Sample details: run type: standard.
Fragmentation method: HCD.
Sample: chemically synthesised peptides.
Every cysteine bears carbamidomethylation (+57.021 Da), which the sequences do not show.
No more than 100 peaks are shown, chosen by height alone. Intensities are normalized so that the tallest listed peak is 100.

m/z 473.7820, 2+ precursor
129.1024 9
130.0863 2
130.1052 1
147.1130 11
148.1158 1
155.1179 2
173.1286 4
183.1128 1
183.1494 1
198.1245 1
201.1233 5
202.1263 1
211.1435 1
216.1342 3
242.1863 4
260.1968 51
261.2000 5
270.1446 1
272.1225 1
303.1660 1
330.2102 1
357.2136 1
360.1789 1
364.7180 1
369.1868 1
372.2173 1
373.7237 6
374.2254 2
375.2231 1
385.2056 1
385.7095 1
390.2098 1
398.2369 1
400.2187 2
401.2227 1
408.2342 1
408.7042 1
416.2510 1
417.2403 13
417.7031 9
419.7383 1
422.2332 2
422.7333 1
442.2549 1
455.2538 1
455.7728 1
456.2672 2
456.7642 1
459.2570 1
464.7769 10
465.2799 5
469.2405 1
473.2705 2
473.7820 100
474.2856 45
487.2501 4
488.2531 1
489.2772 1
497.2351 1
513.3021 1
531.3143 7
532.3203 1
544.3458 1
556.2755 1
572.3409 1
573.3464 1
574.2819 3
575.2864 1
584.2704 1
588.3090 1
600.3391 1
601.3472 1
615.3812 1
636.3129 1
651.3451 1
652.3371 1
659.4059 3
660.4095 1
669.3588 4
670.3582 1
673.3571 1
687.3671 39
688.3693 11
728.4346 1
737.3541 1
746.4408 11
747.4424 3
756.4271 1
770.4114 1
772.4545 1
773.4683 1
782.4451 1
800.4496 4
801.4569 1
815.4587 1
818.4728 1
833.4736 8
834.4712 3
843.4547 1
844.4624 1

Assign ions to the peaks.
parent 2+ 473.7820
y2 260.1968
parent 2+ M+1 474.2856
b7 687.3671
y8 2+ 417.2403
y7 746.4408
b7 M+1 688.3693
y1 147.1130
parent-H2O 2+ 464.7769
y1-H2O 129.1024
y8 833.4736
y5 531.3143
y7 2+ 373.7237
parent-H2O 2+ M+1 465.2799
y2 M+1 261.2000
b2 201.1233
a2 173.1286
b8 800.4496
y2-H2O 242.1863
b7-H2O 669.3588
internal-SK 216.1342
y7 M+1 747.4424
y8 M+1 834.4712
y6 659.4059
y1-NH3 130.0863
y7 2+ M+1 374.2254
internal-KGVD 400.2187
b6 572.3409
b3-H2O 270.1446
y5 M+1 532.3203
b8 M+1 801.4569
b4 416.2510
internal-SK-H2O 198.1245
y3 375.2231
internal-SSK 303.1660
b7-H2O M+1 670.3582
y8-H2O 2+ 408.2342
y8-H2O 815.4587
a8 772.4545
b8-H2O 782.4451
y6 M+1 660.4095
y5-H2O 513.3021
y7-H2O 2+ 364.7180
y7-H2O 728.4346
b2-H2O 183.1128
y1 M+1 148.1158
b6 M+1 573.3464
y6 2+ 330.2102
y1-H2O M+1 130.1052
internal-GVDI 385.2056
y3-H2O 357.2136
internal-KGVD M+1 401.2227
b4-H2O 398.2369
internal-GVD 272.1225
a6 544.3458
b2 M+1 202.1263

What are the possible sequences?
LSSKGVDIK
Certainty: high, 99%
Alternative assignments: n/a

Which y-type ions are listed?
y1, y2, y3, y5, y6, y7 and y8.

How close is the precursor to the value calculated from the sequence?
m/z (calc) = 473.7820; error = -0.1 ppm.

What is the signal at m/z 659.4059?
Ion: y6. m/z: 659.4059. Corresponds to the last 6 residues (KGVDIK), charge 1+.